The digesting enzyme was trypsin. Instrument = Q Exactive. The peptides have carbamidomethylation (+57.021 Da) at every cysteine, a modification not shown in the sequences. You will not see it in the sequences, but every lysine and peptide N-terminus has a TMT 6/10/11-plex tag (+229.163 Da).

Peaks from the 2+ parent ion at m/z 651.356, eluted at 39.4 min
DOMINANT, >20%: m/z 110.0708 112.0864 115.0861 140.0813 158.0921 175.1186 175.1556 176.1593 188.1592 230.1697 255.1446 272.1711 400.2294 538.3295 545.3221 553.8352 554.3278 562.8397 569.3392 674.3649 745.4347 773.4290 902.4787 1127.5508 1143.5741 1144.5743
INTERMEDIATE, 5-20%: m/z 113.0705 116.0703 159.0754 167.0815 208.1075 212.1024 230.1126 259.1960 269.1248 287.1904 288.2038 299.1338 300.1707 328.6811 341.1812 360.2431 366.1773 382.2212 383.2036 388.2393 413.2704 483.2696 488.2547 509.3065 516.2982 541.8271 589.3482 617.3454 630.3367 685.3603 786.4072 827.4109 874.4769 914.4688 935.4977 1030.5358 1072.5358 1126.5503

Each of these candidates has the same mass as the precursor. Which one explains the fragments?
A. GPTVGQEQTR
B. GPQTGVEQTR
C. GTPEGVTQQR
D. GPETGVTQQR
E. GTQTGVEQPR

(E)
The number of matched b and y ions is 2 for A, 2 for B, 4 for C, 2 for D and 14 for E.

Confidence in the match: near certain, 99%
Peak labels: imm(R-17) at 112.0864, y1-17 at 158.0921, y1 at 175.1186, intact tag at 230.1697, y2-17 at 255.1446, a1 at 259.1960, y2 at 272.1711, b1 at 287.1904, a2 at 360.2431, y3-18 at 382.2212, y3-17 at 383.2036, b2 at 388.2393, y3 at 400.2294, b3 at 516.2982, a4 at 589.3482, b4 at 617.3454, b5 at 674.3649, y6 at 685.3603, a6 at 745.4347, b6 at 773.4290, y7 at 786.4072, a7 at 874.4769, b7 at 902.4787, y8 at 914.4688, b8 at 1030.5358